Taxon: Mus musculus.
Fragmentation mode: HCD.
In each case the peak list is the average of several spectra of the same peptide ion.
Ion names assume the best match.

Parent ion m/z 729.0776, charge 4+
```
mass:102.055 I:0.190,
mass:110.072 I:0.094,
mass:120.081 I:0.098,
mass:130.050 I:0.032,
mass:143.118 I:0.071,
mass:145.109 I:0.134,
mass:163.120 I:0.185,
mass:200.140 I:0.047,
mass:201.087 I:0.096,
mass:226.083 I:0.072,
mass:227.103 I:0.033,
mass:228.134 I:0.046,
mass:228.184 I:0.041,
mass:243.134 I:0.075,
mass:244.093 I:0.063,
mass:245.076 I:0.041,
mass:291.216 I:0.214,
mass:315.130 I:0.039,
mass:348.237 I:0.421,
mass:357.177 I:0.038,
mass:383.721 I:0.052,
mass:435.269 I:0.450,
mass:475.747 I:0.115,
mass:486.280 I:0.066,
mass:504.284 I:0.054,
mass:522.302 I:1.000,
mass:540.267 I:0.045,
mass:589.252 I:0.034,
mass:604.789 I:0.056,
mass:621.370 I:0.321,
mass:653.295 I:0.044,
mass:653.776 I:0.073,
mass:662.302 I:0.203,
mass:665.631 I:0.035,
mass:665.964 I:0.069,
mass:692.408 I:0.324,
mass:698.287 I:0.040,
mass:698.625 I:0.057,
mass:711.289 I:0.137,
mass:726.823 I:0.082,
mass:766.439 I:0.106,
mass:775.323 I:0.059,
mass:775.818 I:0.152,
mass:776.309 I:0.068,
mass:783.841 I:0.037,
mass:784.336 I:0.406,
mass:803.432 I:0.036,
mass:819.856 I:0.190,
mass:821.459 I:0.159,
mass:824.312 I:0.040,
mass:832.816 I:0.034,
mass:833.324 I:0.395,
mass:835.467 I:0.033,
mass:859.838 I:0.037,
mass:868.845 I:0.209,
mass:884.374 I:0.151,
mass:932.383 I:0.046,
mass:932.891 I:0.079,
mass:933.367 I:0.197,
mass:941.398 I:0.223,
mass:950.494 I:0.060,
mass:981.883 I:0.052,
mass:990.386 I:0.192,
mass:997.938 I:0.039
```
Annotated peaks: 291.22 is y1, 348.24 is y2, 435.27 is y3, 522.30 is y4, 621.37 is y5, 692.41 is y6, 766.44 is b4, 383.72 is b4(2+), 589.25 is b7(2+), 653.78 is b8(2+), 711.29 is b9(2+), 775.82 is b10(2+), 833.32 is b11(2+), 868.85 is b12(2+), 933.37 is b13(2+), 990.39 is b14(2+), 504.28 is y4-H2O, 475.75 is b6-H3PO4(2+), 540.27 is b7-H3PO4(2+), 604.79 is b8-H3PO4(2+), 662.30 is b9-H3PO4(2+), 726.82 is b10-H3PO4(2+), 784.34 is b11-H3PO4(2+), 819.86 is b12-H3PO4(2+), 859.84 is b12-H2O(2+), 884.37 is b13-H3PO4(2+), 941.40 is b14-H3PO4(2+), 997.94 is b15-H3PO4(2+), 200.14 is int. NL-CO, 201.09 is int. AE, 226.08 is int. EN-H2O, 228.13 is int. NL, 243.13 is int. LE, 244.09 is int. EN, 245.08 is int. DE, 315.13 is int. AEN, 357.18 is int. ENL, 102.06 is immonium E, 120.08 is immonium F, 145.11 is tag ion, 776.31 is b10(2+) isotope
Candidate: [+144.1021]-SK[+144.1021]FDS[+79.9663]DEEDEDAENLEAVSSGK[+144.1021]
Chance of being right: 98%
Modifications: an iTRAQ 4-plex tag on the N-terminus, an iTRAQ 4-plex tag on K2, phosphorylation on S5 and an iTRAQ 4-plex tag on K22
Bonds covered: 15 of 21
Residues the ladder does not order: S1-D4, S5-E7, L15-E16